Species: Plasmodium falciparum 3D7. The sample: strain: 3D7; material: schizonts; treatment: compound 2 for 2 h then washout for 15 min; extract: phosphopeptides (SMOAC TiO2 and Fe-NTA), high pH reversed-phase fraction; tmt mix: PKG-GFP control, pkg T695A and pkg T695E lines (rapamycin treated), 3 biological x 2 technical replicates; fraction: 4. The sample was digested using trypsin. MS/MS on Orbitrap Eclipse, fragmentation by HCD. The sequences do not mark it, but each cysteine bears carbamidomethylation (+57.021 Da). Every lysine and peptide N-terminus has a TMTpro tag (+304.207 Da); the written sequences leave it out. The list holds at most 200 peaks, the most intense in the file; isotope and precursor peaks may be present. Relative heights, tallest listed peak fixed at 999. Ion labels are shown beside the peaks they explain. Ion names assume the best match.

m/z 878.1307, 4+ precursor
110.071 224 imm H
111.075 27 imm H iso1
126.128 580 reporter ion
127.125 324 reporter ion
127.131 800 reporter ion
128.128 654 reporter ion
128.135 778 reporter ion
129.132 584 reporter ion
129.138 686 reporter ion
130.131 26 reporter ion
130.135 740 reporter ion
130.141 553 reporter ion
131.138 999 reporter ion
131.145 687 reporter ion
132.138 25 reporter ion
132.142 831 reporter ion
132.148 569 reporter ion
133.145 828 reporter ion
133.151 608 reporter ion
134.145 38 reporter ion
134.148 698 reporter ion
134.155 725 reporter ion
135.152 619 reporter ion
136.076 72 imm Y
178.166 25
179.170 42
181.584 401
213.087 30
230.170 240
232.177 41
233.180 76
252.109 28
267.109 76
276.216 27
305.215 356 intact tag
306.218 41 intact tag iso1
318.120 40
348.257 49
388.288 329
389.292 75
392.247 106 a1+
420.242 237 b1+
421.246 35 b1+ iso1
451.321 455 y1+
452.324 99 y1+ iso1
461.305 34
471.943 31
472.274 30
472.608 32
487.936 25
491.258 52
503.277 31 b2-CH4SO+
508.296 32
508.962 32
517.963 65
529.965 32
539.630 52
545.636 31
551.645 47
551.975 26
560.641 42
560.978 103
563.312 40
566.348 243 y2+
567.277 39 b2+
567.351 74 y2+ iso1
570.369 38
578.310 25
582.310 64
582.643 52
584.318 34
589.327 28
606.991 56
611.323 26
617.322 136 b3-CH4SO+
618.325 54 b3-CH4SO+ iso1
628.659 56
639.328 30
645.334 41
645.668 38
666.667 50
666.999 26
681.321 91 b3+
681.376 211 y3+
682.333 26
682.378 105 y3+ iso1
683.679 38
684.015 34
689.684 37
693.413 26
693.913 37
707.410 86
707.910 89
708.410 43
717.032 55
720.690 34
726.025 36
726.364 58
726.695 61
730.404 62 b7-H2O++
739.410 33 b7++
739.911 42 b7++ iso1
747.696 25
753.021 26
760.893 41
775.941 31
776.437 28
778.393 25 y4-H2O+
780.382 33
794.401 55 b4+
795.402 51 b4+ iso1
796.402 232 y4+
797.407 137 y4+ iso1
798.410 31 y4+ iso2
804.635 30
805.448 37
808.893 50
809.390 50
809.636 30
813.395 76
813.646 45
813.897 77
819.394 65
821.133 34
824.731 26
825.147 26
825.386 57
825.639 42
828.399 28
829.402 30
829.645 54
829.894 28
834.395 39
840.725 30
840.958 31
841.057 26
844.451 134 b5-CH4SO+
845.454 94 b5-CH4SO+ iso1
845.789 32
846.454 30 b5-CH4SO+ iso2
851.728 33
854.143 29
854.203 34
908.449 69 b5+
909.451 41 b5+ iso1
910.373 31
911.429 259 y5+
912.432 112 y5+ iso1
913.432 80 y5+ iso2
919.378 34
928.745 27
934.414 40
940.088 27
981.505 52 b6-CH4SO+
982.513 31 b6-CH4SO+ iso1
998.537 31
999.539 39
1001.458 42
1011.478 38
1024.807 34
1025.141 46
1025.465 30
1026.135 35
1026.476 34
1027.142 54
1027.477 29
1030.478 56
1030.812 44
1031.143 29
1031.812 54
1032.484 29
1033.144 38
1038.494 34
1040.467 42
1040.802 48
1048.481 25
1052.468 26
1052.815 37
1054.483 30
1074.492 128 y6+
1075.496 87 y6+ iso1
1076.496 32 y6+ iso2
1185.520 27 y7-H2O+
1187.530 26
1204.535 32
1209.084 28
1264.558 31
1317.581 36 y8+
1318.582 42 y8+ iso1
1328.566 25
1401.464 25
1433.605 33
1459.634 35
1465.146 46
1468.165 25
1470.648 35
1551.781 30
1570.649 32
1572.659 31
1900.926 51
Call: DM[Oxidation]NINHKHES[Phospho]S[Phospho]DNEYDDDDK, very strong, 99%
Modified residues: oxidation on M2, phosphorylation on S10 and phosphorylation on S11
Molecular formula: C120[13C]21H218N32[15N]6O59P2S
Monoisotopic mass: 3508.4949 Da
Bond coverage: 13 of 19
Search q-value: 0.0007
Organism: Plasmodium falciparum
Neutral mass: 3508.494 Da